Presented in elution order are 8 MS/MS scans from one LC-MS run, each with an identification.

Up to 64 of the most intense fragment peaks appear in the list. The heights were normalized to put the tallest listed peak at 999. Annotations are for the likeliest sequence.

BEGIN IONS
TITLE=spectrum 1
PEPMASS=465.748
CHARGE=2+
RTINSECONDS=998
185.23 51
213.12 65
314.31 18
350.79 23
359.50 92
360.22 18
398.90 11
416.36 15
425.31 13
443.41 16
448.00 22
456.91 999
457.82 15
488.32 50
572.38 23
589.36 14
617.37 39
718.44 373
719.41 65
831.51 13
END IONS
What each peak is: y4 (488.32), y5 (617.37), y6 (718.44), b2 (213.12), b3 (314.31), b4 (443.41), b5 (572.38), y6-H2O++ (350.79), b4-H2O (425.31), a2 (185.23), y6++ or y3 (359.50), precursor-H2O++ (456.91), y6 13C (719.41)
Proposed peptides:
  VLTEEPSR (prob. 0.99)
Modifications: none

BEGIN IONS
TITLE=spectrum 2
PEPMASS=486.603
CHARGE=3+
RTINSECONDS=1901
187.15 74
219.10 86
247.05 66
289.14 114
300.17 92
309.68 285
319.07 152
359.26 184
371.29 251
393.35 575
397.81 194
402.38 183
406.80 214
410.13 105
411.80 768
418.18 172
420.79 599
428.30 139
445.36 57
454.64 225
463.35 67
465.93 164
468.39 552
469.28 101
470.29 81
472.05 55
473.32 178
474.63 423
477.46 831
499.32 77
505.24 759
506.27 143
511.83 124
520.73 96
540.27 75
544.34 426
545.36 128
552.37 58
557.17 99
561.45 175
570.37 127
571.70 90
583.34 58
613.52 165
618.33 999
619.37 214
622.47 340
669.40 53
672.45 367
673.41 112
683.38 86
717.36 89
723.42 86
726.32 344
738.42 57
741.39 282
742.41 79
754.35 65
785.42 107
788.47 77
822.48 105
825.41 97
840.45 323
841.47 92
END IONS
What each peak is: y3 (319.07), y4 (418.18), y5 (505.24), y6 (618.33), y6++ (309.68), y7 (717.36), y7++ (359.26), y11++ (544.34), y12++ (622.47), b5 (583.34), b7 (741.39), b8 (840.45), b8++ (420.79), b9++ (477.46), b10++ (520.73), b11++ (570.37), b7-H2O (723.42), b8-H2O (822.48), b8-H2O++ (411.80), b10-H2O++ (511.83), b11-H2O++ (561.45), a2 (187.15), b3 or b7++ (371.29), b4 or b9-H2O++ (468.39), y5 13C (506.27), y6 13C (619.37), b7 13C (742.41), b8 13C (841.47)
Proposed peptides:
  TIRPDGTVISVGDK (prob. 0.99)
Modifications: none

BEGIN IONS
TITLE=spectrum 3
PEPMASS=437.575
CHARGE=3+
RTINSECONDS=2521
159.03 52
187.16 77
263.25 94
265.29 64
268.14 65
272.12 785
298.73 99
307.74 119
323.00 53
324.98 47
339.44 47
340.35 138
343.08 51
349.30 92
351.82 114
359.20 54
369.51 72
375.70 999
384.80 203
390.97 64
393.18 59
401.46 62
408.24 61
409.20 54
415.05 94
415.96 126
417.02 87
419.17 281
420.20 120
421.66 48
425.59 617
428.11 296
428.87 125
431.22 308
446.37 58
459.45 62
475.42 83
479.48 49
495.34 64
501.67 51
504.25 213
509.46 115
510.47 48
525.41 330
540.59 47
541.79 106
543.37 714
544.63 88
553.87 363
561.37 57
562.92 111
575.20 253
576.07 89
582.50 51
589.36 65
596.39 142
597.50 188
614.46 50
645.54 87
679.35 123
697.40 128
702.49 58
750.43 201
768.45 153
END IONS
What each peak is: y4 (446.37), y5 (543.37), y5++ (272.12), y6 (614.46), y6++ (307.74), y10++ (562.92), b2 (187.16), b5 (596.39), b6 (697.40), b7 (768.45), b7++ (384.80), y10-H2O++ (553.87), b3-H2O (268.14), b6-H2O (679.35), b6-H2O++ (340.35), b7-H2O (750.43), b7-H2O++ (375.70), y6-H2O++ or b5++ (298.73), b6++ or y7-H2O++ (349.30)
Proposed peptides:
  VSVFYTAPTAVR (prob. 0.90)
Modifications: none

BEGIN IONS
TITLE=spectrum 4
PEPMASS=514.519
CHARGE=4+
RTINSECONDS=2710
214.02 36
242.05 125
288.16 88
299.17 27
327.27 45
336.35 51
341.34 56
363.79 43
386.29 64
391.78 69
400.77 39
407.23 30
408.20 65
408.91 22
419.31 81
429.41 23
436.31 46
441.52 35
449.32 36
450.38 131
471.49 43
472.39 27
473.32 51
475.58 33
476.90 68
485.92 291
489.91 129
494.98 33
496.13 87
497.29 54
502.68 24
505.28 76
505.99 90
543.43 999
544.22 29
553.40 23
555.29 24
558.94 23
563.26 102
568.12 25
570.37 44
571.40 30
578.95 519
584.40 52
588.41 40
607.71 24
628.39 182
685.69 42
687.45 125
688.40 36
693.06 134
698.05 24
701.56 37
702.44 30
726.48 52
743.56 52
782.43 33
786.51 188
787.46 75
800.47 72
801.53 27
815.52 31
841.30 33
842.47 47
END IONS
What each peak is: y2 (288.16), y9++ (543.43), y10++ (578.95), y11+++ (419.31), y12++ (693.06), y13+++ (496.13), b2 (242.05), b5 (570.37), b7 (800.47), b8++ (450.38), b9++ (485.92), y11++ or b12-H2O++ (628.39), b7 13C (801.53)
Proposed peptides:
  KITQVTEVAGMDDELHIR (prob. 0.99)
Modifications: none

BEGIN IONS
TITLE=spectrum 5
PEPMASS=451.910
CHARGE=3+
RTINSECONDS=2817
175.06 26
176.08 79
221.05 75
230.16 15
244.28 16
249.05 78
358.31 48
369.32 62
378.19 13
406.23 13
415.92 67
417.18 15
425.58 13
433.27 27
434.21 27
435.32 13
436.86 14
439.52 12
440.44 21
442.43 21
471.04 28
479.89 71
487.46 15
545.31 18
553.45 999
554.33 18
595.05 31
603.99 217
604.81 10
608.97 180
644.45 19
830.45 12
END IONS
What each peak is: y1 (175.06), y6++ (358.31), y7 (830.45), y7++ (415.92), y8++ (479.89), y9++ (553.45), y10++ (603.99), b2 (249.05), a2 (221.05)
Proposed peptides:
  FTFQDVEAIKR (prob. 0.99)
Modifications: none

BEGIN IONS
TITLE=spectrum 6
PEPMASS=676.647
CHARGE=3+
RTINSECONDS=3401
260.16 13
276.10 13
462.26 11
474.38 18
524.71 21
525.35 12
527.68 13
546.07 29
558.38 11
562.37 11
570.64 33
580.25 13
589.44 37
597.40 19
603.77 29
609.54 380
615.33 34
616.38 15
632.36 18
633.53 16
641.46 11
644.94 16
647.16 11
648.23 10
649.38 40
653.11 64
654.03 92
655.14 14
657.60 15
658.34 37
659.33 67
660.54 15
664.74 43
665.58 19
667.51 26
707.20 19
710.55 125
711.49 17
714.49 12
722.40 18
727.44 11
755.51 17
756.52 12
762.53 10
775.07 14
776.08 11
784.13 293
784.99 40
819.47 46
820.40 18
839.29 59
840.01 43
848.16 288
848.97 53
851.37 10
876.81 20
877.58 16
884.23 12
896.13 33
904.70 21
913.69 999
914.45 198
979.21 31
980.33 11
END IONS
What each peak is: y5 (649.38), y9++ (524.71), y10++ (589.44), y11++ (654.03), y12++ (710.55), y13++ (784.13), y14++ (848.16), y15++ (913.69), y16++ (979.21), y15-H2O++ (904.70), y15+++ or b5 (609.54)
Proposed peptides:
  AMMQFLEETKGLEEDEK (prob. 0.99)
Modifications: none

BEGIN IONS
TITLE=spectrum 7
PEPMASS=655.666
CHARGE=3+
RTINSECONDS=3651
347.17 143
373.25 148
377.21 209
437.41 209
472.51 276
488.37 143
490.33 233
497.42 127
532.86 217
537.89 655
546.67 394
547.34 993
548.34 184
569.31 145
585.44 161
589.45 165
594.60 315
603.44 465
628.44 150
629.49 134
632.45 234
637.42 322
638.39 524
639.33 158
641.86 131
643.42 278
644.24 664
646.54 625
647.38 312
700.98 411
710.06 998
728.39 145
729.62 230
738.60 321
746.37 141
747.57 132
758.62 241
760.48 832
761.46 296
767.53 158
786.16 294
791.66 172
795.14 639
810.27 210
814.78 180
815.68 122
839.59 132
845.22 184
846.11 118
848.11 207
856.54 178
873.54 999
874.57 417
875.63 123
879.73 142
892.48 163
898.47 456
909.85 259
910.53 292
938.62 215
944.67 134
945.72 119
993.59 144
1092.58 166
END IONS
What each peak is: y3 (377.21), y4 (490.33), y5 (547.34), y6 (646.54), y7 (760.48), y8 (873.54), y8++ (437.41), y15++ (810.27), b3 (347.17), b6 (632.45), b8 (892.48), b9 (993.59), b9++ (497.42), b10 (1092.58), b10++ (546.67), b11++ (603.44), b13++ (710.06), b14++ (738.60), b15++ (795.14), y6-H2O (628.44), y8-NH3 (856.54), b7-NH3 (746.37), b13-H2O++ (700.98), y5 13C (548.34), y6 13C (647.38), y8 13C (874.57)
Proposed peptides:
  KSMPGMMETVLNVGLTEK (prob. 0.99)
Modifications: none

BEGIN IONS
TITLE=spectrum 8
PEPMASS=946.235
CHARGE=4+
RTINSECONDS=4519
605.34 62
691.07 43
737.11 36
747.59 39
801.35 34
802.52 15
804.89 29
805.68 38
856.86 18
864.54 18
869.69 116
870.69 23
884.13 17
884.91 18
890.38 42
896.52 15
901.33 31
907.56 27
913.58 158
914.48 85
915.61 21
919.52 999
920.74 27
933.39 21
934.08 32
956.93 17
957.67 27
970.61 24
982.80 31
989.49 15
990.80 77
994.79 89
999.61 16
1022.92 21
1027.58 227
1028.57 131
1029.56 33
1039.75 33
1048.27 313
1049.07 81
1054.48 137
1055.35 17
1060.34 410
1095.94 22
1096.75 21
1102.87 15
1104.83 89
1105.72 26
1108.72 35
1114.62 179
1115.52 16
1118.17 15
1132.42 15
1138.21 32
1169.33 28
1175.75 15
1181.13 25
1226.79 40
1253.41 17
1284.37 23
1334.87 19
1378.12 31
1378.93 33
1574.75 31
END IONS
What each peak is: y9 (970.61), y13++ (691.07), y14++ (747.59), y16++ (869.69), y19++ (1048.27), y20++ (1104.83), y21++ (1169.33), y22++ (1226.79), y25++ (1378.12), y25+++ (919.52), y27+++ (994.79), y29+++ (1060.34), b6 (605.34), b8 (801.35), b10 (1027.58), b11 (1114.62), b15 (1574.75), b19++ (1022.92), b8 13C (802.52), b10 13C (1028.57), b11 13C (1115.52)
Proposed peptides:
  AGIEAYPVLISTDDELDNQEDLPSLLFNHAIAAVK (prob. 0.99)
Modifications: none

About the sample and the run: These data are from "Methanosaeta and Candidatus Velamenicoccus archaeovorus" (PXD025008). Metaproteomics of a methanogenic limonene-degrading enrichment culture containing Methanosaeta and the Omnitrophica (OP3) epibiont Candidatus Velamenicoccus archaeovorus, to study its predatory metabolism. Two replicate cultures were split by differential centrifugation into three cell fractions (10kS cells, 100S aggregates, 100S cells), each separated by SDS-PAGE into 10 gel slices. The sample: run type: fraction series; organism: Methanosaeta and Candidatus Velamenicoccus archaeovorus (enrichment culture); material: cells; medium: methanogenic medium with limonene as carbon source; extract: 10 000 S pellet (10kS cells); fraction: gel slice 04. Enzyme: trypsin. Fragment spectra were generated by CID and measured on LTQ Orbitrap Velos. Low-resolution MS/MS; allow 0.5 m/z on fragment masses.